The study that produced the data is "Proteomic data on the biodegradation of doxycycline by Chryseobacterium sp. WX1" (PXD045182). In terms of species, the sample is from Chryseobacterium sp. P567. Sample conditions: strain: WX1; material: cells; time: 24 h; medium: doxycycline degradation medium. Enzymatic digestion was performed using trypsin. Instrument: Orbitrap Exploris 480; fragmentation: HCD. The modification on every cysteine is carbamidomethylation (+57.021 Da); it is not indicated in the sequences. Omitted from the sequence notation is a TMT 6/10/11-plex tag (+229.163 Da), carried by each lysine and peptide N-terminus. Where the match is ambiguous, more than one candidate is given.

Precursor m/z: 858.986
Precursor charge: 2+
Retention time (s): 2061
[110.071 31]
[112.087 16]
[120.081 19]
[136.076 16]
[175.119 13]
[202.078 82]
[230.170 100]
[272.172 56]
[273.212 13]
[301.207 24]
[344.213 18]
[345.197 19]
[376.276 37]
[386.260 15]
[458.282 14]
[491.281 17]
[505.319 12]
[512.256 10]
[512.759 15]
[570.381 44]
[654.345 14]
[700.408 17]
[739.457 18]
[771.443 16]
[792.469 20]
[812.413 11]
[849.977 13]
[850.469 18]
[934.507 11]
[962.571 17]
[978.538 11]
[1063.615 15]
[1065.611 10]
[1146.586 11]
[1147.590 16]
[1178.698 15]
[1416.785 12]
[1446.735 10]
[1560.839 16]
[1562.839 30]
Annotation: 120.08 immonium F, 136.08 immonium Y, 230.17 whole tag, 344.21 b1, 376.28 y1, 491.28 b2, 505.32 y2, 654.35 b3, 792.47 y5, 812.41 b5, 849.98 parent-H2O 2+, 850.47 parent-NH3 2+, 962.57 y7, 1063.62 y8
Candidate sequences: {"NFYTGISSIEK": "99%"}
Mods: only the fixed ones
Formula: C73[13C]8H127N15[15N]2O23
Calculated mass: 1715.9500 Da
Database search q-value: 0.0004
Protein match: Ferritin-like domain-containing protein (EU348_08005, A0A411DL96)
Neutral mass: 1715.957 Da
Cleavage: one end was not made by the enzyme
Order not fixed by the main ion series: S7-I9